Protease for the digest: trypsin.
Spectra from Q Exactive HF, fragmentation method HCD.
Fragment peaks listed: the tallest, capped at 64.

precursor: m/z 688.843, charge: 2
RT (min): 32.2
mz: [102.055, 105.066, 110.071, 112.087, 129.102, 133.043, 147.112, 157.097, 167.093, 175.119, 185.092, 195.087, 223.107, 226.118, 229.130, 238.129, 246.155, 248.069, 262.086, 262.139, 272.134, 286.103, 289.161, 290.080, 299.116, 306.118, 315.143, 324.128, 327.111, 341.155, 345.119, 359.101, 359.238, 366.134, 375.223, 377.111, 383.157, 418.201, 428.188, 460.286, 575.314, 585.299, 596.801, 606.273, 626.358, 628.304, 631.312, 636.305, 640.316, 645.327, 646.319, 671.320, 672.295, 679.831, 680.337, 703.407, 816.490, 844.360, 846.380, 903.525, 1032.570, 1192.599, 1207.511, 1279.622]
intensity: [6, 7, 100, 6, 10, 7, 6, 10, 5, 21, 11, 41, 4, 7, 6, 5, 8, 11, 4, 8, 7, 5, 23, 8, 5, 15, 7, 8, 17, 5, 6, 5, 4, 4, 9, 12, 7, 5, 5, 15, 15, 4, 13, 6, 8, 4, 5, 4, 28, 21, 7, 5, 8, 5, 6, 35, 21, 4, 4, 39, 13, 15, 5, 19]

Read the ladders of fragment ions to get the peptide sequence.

Converting the precursor at m/z 688.843 (2+) to neutral mass gives 1375.671 Da.

y ladder (C-terminus first), start = water + proton (19.018):
y1 175.119: +156.101 = R
y2 246.155: +71.036 = A
y3 359.238: +113.083 = L/I
y4 460.286: +101.048 = T
y5 575.314: +115.028 = D
y6 703.407: +128.093 = K
y7 816.490: +113.083 = L/I
y8 903.525: +87.035 = S
y9 1032.570: +129.045 = E
y10 1192.599: +160.029 = C(+57.02)
y11 1279.622: +87.023 = S
Intact peptide (MH+) less the final y ion: 97.06 = P

b ladder, read from the N-terminal end, beginning with a proton (1.007):
b2 185.092: +184.085 = possibly P + S (order not shown)
b3 345.119: +160.027 = C(+57.02)

Peptide: PSC(+57.02)ESLKDTIAR | calculated mass: 1375.677 Da. Note that the steps do not separate L from I.

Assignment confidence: 0.99
Identified fragments: {"903.525": "y8", "703.407": "y6", "640.316": "y11²⁺", "816.490": "y7", "175.119": "y1", "1279.622": "y11", "327.111": "b3-H2O", "575.314": "y5", "460.286": "y4", "1192.599": "y10", "1032.570": "y9", "596.801": "y10²⁺", "377.111": "int(SC(+57.02)E)", "248.069": "int(SC(+57.02))", "185.092": "b2", "157.097": "a2", "290.080": "int(C(+57.02)E)", "246.155": "y2", "133.043": "imm(C(cam))", "102.055": "imm(E)", "680.337": "precursor-NH3²⁺", "345.119": "b3", "229.130": "y2-NH3", "112.087": "imm(R-NH3)", "679.831": "precursor-H2O²⁺", "631.312": "y11-H2O²⁺", "359.101": "int(SC(+57.02)E-H2O)", "359.238": "y3", "262.086": "int(C(+57.02)E-CO)"}